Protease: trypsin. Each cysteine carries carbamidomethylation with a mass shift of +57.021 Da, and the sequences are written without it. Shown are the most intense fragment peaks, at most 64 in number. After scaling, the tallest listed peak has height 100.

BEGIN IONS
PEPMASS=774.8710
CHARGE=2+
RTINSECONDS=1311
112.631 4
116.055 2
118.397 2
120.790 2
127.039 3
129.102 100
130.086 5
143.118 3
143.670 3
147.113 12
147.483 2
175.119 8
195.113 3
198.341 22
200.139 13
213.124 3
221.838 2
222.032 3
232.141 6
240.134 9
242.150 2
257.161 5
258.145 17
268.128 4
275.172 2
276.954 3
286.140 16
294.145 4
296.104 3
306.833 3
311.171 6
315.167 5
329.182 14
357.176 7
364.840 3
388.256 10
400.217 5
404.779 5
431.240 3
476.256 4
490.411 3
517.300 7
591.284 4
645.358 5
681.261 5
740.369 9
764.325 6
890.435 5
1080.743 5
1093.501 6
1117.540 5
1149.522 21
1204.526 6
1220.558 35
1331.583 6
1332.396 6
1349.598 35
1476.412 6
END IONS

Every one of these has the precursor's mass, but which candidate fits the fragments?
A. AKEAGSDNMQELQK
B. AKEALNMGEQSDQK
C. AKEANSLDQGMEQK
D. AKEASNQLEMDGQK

Option A: AKEAGSDNMQELQK.

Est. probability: 99%
Ions assigned: 129.102 = y1-H2O+ | 1349.598 = y12+ | 1220.558 = y11+ | 1149.522 = y10+ | 258.145 = y2-NH3+ | 329.182 = b3+ | 200.139 = b2+ | 147.113 = y1+ | 388.256 = y3+ | 517.300 = y4+ | 311.171 = b3-H2O+ | 1331.583 = y12-H2O+ | 645.358 = y5+ | 130.086 = y1-NH3+ | 890.435 = y7+ | 257.161 = y2-H2O+ | 400.217 = b4+ | 275.172 = y2+